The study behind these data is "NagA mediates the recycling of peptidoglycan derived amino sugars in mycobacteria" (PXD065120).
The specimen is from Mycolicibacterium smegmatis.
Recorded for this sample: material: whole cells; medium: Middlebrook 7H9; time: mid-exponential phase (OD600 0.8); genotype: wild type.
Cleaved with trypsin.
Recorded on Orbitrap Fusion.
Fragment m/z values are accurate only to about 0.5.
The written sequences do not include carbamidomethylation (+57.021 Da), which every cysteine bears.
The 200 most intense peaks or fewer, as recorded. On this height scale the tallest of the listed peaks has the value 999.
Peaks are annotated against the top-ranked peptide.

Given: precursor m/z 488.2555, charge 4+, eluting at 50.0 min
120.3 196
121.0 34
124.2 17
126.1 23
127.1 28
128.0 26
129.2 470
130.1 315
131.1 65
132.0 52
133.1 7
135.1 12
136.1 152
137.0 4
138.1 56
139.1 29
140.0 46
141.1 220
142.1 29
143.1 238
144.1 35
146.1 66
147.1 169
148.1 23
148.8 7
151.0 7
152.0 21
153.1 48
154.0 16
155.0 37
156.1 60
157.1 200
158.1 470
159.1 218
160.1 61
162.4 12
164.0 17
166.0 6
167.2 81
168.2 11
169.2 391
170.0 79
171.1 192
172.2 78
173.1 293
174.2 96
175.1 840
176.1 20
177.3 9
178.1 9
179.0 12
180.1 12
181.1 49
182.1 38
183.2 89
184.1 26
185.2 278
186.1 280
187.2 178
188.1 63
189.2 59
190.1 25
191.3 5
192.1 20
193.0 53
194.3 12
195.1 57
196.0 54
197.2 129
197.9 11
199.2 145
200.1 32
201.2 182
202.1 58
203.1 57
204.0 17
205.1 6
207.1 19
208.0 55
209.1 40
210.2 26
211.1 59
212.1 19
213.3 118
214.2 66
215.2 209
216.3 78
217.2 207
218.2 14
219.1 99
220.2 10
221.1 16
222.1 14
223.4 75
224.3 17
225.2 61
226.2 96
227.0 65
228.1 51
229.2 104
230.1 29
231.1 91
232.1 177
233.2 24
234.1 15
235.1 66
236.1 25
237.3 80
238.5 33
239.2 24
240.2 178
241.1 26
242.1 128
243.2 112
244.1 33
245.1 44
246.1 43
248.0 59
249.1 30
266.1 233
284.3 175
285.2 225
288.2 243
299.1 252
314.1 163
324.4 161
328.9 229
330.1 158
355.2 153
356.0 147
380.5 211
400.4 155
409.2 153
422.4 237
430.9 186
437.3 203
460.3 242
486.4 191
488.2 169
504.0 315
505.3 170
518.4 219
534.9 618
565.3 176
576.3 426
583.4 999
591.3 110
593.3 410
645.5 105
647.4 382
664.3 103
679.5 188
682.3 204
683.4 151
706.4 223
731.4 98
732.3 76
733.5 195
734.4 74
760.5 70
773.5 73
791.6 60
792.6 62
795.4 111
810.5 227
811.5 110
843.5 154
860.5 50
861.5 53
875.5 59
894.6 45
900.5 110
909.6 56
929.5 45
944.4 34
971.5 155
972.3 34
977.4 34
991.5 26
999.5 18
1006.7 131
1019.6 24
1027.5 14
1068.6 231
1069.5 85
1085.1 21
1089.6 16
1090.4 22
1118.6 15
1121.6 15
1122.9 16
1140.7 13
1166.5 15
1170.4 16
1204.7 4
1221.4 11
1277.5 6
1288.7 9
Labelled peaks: 147.1 y1 +K, 284.3 y2 +H, 355.2 y3 +A, 583.4 y5 +PM, 682.3 y6 +V, 810.5 y7 +K, 909.6 y8 +V, 1006.7 y9 +P, 504.0 y9(2+), 760.5 y14(2+), 215.2 b2 +VD, 944.4 b9, 129.2 y1-H2O, 266.1 y2-H2O, 565.3 y5-H2O, 664.3 y6-H2O, 811.5 y7 M+1
Candidates:
- VDDTDAIVDPVKVPMAHK (confidence 99%)
Monoisotopic mass: 1948.9928 Da | Intensity explained: 18% | Source protein: glycogen phosphorylase (MSMEG_4915, A0R1Y2) | Location: 802-819 | Protein's organism: Mycolicibacterium smegmatis | Measured neutral mass: 1948.993 Da